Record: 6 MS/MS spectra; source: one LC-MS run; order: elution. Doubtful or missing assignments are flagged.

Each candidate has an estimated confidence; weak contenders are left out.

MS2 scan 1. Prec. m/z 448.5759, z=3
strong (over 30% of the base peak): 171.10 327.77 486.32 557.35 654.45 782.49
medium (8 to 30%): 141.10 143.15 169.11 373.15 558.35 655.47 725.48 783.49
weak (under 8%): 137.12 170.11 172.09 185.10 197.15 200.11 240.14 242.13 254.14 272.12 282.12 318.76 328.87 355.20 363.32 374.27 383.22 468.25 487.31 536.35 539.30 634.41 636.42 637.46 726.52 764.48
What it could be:
  NLDGISHAPNAVK[Label:13C(6)15N(2)] (0.50)
Annotated peaks: y_2 = 254.14; y_5 = 536.35; y_1-H2O = 137.12; b_4-NH3 = 383.22; a_2 = 200.11; y_11 3+ or y_7 2+ = 373.15

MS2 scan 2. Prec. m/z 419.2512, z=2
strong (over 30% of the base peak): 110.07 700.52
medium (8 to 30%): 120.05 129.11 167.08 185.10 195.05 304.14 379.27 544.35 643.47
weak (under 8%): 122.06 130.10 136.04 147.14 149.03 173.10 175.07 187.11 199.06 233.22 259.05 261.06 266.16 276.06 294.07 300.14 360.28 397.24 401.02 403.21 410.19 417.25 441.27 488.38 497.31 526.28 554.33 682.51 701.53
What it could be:
  HGVFLVR[Label:13C(6)15N(4)] (0.99)
Calculated mass: 836.4896 Da
Bond coverage: 6 of 6
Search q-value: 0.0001
Annotated peaks: y_1 = 185.10; y_3 = 397.24; y_4 = 544.35; y_5 = 643.47; y_6 = 700.52; b_2 = 195.05; b_3 = 294.07; b_4 = 441.27; b_5 = 554.33; y_3-H2O = 379.27; b_3-H2O = 276.06; a_2 or y_1-H2O = 167.08; F immonium = 120.05; y_6 iso1 = 701.53

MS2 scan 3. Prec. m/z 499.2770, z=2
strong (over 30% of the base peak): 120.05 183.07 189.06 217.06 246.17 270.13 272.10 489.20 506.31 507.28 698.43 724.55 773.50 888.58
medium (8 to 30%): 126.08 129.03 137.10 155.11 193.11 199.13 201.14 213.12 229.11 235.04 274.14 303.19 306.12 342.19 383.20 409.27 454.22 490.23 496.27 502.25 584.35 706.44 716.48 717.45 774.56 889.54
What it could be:
  C[Carbamidomethyl]IEVLIDK[Label:13C(6)15N(2)] (0.99)
Calculated mass: 996.5405 Da
Bond coverage: 5 of 7
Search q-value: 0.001
Annotated peaks: y_1 = 155.11; y_2 = 270.13; y_3 = 383.20; y_4 = 496.27; y_6 = 724.55; b_2 = 274.14; b_4 = 502.25; y_1-H2O = 137.10; y_6-H2O = 706.44; a_2 = 246.17

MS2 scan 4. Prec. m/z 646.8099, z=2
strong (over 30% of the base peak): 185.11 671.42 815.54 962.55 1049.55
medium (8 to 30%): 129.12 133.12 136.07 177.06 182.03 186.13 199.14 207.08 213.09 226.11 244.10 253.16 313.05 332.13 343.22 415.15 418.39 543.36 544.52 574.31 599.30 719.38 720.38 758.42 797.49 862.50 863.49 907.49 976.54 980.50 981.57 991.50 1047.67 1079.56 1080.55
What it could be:
  ENSFGSPLEFR[Label:13C(6)15N(4)] (0.99)
Calculated mass: 1291.6072 Da
Bond coverage: 8 of 10
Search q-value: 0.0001
Annotated peaks: y_1 = 185.11; y_2 = 332.13; y_4 = 574.31; y_5 = 671.42; y_6 = 758.42; y_7 = 815.54; y_8 = 962.55; y_9 = 1049.55; b_2 = 244.10; b_7 = 719.38; b_2-H2O = 226.11; b_3-H2O = 313.05; a_10 = 1080.55; b_7 iso1 = 720.38

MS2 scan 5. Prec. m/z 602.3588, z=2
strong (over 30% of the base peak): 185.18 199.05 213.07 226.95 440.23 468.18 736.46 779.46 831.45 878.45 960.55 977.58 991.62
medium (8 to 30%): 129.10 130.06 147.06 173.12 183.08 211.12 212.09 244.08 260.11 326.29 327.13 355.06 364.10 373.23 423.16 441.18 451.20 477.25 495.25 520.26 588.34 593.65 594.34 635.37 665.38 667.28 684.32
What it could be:
  LVLVNAVYFR[Label:13C(6)15N(4)] (0.99)
Calculated mass: 1202.7051 Da
Bond coverage: 6 of 9
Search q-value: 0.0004
Annotated peaks: y_3 = 495.25; y_4 = 594.34; y_5 = 665.38; y_6 = 779.46; y_7 = 878.45; y_7 2+ = 440.23; y_8 = 991.62; b_2 = 213.07; b_3 = 326.29; y_3-H2O = 477.25; y_1 or a_2 = 185.18; parent-H2O 2+ = 593.65

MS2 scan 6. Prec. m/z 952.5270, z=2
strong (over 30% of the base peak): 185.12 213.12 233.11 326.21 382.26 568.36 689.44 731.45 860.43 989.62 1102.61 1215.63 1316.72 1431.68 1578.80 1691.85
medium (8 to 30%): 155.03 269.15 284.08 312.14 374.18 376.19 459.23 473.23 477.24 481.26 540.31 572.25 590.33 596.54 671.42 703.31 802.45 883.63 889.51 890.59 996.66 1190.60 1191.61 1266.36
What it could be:
  IVLFDTLLEEYSVLNK[Label:13C(6)15N(2)] (0.99)
Calculated mass: 1903.0434 Da
Bond coverage: 14 of 15
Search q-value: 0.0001
Annotated peaks: y_1 = 155.03; y_2 = 269.15; y_3 = 382.26; y_4 = 481.26; y_5 = 568.36; y_6 = 731.45; y_7 = 860.43; y_8 = 989.62; y_9 = 1102.61; y_10 = 1215.63; y_11 = 1316.72; y_12 = 1431.68; y_13 = 1578.80; y_14 = 1691.85; b_2 = 213.12; b_3 = 326.21; b_4 = 473.23; b_6 = 689.44; b_7 = 802.45; b_6-H2O = 671.42; a_2 = 185.12

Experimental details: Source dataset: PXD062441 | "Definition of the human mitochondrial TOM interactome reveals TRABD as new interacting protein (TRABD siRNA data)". The biological source of the sample is Homo sapiens. Proteolysis: trypsin. Instrument: Orbitrap Ascend; fragmentation: HCD. Fragments were measured at unit resolution, so match them within 0.5 m/z.